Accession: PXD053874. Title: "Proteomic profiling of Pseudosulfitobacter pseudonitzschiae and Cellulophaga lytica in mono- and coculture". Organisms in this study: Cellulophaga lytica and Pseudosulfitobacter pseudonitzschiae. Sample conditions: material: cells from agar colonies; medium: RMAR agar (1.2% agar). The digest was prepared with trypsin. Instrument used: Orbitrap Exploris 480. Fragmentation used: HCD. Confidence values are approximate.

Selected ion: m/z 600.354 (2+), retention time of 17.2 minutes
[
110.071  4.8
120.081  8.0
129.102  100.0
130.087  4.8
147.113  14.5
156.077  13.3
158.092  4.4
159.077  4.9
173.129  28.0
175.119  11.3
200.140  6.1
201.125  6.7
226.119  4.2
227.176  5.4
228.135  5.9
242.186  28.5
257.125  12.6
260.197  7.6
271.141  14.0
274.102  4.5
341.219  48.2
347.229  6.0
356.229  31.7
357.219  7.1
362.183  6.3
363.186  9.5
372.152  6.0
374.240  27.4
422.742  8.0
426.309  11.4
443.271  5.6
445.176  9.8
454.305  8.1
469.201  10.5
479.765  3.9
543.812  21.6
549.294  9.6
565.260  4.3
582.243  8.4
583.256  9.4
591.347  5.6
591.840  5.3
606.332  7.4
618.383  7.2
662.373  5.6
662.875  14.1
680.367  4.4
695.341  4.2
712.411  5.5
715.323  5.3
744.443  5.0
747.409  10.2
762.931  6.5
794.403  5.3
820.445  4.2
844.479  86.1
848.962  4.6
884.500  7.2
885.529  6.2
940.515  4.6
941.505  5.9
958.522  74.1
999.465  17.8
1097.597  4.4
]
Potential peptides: {"IKNPESALTVK": 0.99}
Mods: none; Molecular formula: C53H94N14O17; Calculated monoisotopic mass: 1198.6921 Da; Intensity explained: 47%; Source protein: DUF2892 domain-containing protein (Celly_0167, F0RGH7); Position in protein: 72-82
Annotated peaks: 147.113 y1, 347.229 y3, 618.383 y6, 844.479 y8, 422.742 y8(2+), 958.522 y9, 479.765 y9(2+), 543.812 y10(2+), 242.186 b2, 356.229 b3, 129.102 y1-H2O, 130.087 y1-NH3, 940.515 y9-H2O, 591.347 precursor-H2O(2+), 591.840 precursor-NH3(2+)